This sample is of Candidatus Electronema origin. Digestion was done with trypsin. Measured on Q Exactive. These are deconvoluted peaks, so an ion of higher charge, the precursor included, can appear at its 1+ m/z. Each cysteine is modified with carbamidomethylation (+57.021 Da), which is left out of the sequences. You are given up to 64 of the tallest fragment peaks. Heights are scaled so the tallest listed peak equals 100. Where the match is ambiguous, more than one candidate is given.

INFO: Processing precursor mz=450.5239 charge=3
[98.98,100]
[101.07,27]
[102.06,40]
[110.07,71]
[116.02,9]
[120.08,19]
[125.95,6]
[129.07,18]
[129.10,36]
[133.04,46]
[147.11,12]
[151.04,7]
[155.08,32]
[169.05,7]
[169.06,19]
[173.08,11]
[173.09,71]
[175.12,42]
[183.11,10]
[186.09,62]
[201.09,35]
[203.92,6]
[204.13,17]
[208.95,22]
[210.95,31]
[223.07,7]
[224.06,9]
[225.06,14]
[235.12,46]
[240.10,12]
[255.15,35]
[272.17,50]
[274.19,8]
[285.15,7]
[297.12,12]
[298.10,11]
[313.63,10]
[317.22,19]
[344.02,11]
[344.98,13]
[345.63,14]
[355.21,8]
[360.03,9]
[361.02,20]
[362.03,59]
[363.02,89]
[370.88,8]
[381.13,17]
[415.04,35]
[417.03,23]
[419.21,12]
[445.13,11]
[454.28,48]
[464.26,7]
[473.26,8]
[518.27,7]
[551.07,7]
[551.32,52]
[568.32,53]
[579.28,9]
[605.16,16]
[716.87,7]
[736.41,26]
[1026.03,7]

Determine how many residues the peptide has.
Residue count: 10.

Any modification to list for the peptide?
Yes, this peptide has oxidation on M2 and oxidation on M8.

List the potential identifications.
CM[Oxidation]HCINVM[Oxidation]PR (95%)

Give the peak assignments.
110.07 (imm H), 133.04 (a1), 175.12 (y1), 223.07 (b3 2+), 255.15 (y2-NH3), 272.17 (y2), 381.13 (b3-CH4SO), 419.21 (y3), 445.13 (b3), 454.28 (y4-CH4SO), 518.27 (y4), 568.32 (y5-CH4SO), 605.16 (b4)